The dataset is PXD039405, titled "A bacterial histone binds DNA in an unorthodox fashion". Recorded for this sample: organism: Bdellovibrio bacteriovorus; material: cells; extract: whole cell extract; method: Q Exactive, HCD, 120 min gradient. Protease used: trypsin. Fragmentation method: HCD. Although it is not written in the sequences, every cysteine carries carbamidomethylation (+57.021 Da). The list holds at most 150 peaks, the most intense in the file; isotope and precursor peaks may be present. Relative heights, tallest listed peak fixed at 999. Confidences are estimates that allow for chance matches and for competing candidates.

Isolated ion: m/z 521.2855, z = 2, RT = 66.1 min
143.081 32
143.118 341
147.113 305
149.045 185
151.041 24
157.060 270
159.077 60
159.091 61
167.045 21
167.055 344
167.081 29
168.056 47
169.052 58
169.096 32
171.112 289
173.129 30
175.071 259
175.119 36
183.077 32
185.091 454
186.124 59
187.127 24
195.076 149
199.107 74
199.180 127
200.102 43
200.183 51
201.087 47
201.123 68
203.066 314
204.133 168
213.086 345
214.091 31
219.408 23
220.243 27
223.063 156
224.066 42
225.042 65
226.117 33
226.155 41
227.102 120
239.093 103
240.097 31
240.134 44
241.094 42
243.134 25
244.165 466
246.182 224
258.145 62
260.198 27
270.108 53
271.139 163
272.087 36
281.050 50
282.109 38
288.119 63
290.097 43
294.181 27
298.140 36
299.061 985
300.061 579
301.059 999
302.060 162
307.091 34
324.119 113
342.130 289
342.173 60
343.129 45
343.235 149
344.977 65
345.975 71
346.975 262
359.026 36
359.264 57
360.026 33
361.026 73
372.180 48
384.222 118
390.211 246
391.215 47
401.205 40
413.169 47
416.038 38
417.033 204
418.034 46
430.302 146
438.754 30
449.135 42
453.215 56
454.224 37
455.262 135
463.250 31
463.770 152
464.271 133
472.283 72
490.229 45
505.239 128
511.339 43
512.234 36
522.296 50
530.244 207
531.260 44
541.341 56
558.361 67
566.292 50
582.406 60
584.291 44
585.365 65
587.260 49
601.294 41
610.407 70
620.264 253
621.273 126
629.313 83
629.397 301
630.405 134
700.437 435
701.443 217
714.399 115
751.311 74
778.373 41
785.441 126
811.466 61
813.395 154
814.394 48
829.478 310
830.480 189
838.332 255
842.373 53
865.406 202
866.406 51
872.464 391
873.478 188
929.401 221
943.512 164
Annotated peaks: y1 = 147.113 | a2 = 185.091 | b2-H2O = 195.076 | b2 = 213.086 | b2 isotope = 214.091 | y2 = 246.182 | AAQ internal = 271.139 | PEA internal = 298.140 | b3-H2O = 324.119 | b3 = 342.130 | b3 isotope = 343.129 | y3 = 359.264 | AQAL internal = 384.222 | b4 = 413.169 | y4 = 430.302 | y9-NH3^2 = 455.262 | y9^2 = 463.770 | y9^2 isotope = 464.271 | y5-NH3 = 541.341 | y5 = 558.361 | y6 = 629.397 | y6 isotope = 630.405 | y7 = 700.437 | y7 isotope = 701.443 | b8-H2O = 778.373 | y8-H2O = 811.466 | y8 = 829.478 | y8 isotope = 830.480
Sequence: DPEAAQALVK (90%)
Intensity explained: 27%
Protein match: RNA polymerase sigma factor (B9G79_02865, A0A1Z3N533)
Location: 133-142
Order taken from the database: none